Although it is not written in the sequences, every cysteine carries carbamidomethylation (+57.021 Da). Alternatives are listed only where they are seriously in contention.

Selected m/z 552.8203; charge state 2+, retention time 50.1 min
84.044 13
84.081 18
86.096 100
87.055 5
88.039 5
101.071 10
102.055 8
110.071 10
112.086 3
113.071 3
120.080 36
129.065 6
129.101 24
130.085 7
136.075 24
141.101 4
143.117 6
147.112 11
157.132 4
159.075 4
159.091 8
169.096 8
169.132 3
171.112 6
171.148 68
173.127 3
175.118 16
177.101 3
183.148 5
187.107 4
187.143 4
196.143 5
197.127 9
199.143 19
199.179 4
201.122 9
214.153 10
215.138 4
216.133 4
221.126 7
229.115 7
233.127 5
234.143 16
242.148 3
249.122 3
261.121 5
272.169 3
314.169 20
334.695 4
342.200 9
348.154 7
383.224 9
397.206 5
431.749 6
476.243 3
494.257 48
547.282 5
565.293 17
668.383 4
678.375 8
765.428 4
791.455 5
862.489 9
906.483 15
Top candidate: unknown

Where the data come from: The sample was taken from Phaeodactylum tricornutum. Proteins were subjected to digestion with trypsin. The instrument in this experiment was Q Exactive Plus.